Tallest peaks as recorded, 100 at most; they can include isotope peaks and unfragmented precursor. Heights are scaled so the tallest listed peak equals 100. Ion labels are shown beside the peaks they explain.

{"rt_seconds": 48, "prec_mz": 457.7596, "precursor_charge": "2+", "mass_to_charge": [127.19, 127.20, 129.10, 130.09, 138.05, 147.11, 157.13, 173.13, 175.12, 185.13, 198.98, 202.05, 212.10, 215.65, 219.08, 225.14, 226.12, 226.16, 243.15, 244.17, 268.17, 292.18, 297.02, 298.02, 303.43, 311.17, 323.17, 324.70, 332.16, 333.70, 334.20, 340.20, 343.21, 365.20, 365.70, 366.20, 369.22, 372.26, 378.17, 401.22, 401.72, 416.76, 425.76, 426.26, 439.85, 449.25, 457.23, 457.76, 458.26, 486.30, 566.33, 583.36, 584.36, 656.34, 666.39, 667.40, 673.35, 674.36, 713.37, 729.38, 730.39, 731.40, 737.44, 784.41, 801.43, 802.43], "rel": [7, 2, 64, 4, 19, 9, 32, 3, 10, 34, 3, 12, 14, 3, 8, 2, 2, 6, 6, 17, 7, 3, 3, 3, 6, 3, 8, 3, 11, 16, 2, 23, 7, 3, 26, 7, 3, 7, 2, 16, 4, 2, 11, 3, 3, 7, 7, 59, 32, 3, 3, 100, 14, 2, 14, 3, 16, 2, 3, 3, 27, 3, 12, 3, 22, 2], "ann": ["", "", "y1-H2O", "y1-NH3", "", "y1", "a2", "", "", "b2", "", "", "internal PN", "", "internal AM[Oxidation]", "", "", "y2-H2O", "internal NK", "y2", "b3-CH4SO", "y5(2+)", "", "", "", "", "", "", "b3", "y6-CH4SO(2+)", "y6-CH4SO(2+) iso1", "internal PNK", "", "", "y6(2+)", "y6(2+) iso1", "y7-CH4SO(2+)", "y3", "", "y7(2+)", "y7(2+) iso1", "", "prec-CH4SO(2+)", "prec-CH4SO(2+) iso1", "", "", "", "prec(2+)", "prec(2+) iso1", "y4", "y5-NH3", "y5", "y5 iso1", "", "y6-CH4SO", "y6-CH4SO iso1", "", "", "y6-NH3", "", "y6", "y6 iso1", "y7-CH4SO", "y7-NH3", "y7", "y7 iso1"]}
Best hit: IAM[Oxidation]PNKPK, confident, 99%
Modified residues: oxidation on M3 | Precursor mass error: -1.0 ppm | Intensity explained: 81% | Order taken from the database: none

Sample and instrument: Proteolysis: trypsin. The technique used to fragment the peptides was HCD.